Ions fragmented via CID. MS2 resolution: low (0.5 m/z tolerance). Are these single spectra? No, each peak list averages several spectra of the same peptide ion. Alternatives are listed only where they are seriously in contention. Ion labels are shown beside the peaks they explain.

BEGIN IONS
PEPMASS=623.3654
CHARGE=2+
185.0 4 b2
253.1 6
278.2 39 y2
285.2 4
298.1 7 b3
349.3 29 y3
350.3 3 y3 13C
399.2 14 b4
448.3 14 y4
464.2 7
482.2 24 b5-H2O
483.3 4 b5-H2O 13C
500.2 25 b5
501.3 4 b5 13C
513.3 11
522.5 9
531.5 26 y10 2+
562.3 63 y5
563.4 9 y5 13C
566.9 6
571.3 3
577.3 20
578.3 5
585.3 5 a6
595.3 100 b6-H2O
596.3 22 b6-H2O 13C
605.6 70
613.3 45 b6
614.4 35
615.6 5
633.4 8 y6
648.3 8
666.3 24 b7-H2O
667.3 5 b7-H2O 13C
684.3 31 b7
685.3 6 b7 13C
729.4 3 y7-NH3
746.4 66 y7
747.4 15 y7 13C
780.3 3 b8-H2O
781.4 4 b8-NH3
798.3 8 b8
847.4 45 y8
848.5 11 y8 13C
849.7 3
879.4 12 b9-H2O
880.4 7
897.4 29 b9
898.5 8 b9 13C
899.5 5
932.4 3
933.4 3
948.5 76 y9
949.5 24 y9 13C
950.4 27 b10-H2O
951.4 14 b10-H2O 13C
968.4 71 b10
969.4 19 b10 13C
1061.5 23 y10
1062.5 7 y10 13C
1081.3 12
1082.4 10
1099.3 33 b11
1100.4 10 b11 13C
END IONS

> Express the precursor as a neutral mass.
With 1.00728 as the proton mass, (m/z − 1.00728) × 2 = 1244.716 Da.

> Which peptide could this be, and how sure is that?
ALITTIANVAMK
Chance of being right: 99%

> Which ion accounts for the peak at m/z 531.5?
The signal at m/z 531.5 corresponds to y10 2+, namely the last 10 residues (ITTIANVAMK), charge 2+.

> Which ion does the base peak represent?
The peak at m/z 595.3 is the ion b6-H2O, which here means the first 6 residues (ALITTI), charge 1+ after loss of water.